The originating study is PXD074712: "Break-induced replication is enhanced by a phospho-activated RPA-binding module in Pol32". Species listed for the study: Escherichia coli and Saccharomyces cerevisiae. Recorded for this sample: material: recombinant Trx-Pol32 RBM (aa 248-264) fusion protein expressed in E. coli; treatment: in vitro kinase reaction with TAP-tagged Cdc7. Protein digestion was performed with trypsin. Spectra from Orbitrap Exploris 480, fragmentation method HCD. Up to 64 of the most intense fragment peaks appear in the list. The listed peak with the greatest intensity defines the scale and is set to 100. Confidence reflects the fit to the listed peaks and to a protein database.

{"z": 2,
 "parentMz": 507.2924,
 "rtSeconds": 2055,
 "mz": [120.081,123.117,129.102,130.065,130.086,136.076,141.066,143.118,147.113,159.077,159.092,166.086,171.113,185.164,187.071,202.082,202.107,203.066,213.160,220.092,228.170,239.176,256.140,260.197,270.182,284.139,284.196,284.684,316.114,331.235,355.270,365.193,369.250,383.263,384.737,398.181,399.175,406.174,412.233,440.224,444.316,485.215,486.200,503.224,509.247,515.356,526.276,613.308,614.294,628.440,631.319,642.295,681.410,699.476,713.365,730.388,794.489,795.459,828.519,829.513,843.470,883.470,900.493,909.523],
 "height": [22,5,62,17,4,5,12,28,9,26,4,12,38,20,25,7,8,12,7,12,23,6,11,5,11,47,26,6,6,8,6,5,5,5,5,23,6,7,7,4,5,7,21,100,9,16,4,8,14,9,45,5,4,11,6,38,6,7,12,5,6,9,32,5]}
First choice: LGIVKPWNS (prob. 99%)
Mods: none | Theoretical neutral mass: 1012.5706 Da | Precursor mass error: -0.3 ppm | Explained intensity: 61% | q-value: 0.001 | Source protein: Small ribosomal subunit protein uS3 (rpsC, P0A7V5) | Measured neutral mass: 1012.570 Da | Termini: one end was not made by the enzyme | Stretches of unproven order: N8-S9
Fragment annotation: a2 143.118 | imm W 159.092 | b2 171.113 | IV-CO internal 185.164 | y2-H2O 202.082 | y2-NH3 203.066 | IV internal 213.160 | y2 220.092 | VK internal 228.170 | GIV internal 270.182 | PW internal 284.139 | b3 284.196 | a4 355.270 | b4 383.263 | PWN internal 398.181 | y3 406.174 | KPW internal 412.233 | y4-H2O 485.215 | y4-NH3 486.200 | y4 503.224 | KPWN internal 526.276 | y5-H2O 613.308 | y5-NH3 614.294 | y5 631.319 | y6-NH3 713.365 | y6 730.388 | b7 794.489 | y7 843.470 | y8-NH3 883.470 | y8 900.493